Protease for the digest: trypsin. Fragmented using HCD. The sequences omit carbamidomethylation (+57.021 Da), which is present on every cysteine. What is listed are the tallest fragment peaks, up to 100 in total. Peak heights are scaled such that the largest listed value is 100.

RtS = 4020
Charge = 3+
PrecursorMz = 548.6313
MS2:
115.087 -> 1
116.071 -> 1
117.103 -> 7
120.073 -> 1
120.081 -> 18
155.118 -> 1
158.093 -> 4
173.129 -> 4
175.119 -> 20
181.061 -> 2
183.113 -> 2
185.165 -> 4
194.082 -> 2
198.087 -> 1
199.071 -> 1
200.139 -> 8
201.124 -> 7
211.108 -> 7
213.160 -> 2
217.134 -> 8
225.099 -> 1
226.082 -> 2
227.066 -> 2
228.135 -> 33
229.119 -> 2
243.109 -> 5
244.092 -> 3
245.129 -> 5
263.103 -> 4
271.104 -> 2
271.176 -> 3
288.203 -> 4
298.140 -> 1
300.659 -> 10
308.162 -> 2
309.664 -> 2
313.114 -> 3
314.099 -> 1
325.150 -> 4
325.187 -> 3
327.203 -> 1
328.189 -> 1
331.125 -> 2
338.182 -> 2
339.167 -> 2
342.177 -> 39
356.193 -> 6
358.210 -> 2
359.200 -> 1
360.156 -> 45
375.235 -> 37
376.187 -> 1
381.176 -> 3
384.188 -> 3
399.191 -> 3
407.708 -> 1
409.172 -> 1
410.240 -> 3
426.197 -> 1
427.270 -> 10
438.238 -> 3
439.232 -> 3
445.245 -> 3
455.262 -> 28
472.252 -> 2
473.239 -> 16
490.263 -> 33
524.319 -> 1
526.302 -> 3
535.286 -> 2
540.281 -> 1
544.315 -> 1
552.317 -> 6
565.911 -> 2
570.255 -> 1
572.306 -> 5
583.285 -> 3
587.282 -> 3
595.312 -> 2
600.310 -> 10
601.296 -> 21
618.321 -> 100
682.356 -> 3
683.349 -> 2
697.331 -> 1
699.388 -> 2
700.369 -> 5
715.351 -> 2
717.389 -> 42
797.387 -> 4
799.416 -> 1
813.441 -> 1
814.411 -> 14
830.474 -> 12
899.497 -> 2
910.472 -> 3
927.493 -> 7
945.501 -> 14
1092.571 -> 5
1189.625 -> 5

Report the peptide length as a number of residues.
Length: 14 residues.

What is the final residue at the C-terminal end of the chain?
Arginine, written R.

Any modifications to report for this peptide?
Negative.

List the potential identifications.
* VQNLPFDLVQDSIR, probability 99%

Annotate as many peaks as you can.
y1 175.119
y2 288.203
y3 375.235
y4 490.263
y5 618.321
y5^2 309.664
y6 717.389
y6^2 359.200
y7 830.474
y8 945.501
y9 1092.571
y10 1189.625
y10^2 595.312
b2 228.135
b3 342.177
b4 455.262
b5 552.317
b6 699.388
b7 814.411
b8 927.493
y1-NH3 158.093
y2-NH3 271.176
y3-NH3 358.210
y4-H2O 472.252
y4-NH3 473.239
y5-H2O 600.310
y5-NH3 601.296
y5-H2O^2 300.659
y6-NH3 700.369
y7-NH3 813.441
b2-NH3 211.108
b3-NH3 325.150
b4-NH3 438.238
b5-NH3 535.286
b6-NH3 682.356
b7-NH3 797.387
b8-NH3 910.472
a2 200.139
a4 427.270
a5 524.319
a8 899.497
internal SI-CO 173.129
internal SI-H2O 183.113
internal LV-CO 185.165
internal SI 201.124
internal LV 213.160
internal PF-CO 217.134
internal DL 229.119
internal QN 243.109
internal QD 244.092
internal PF 245.129
internal FD 263.103
internal QDS-H2O 313.114
internal NLP 325.187
internal DLV 328.189
internal QDS 331.125
internal QNL 356.193
internal PFD 360.156
internal FDL 376.187
internal PFDLV 572.306
imm. F 120.081

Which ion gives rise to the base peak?
That peak, m/z 618.321, is y5: the last 5 residues (QDSIR), charge 1+.

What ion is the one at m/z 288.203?
The m/z 288.203 peak is y2, meaning the last 2 residues (IR), charge 1+.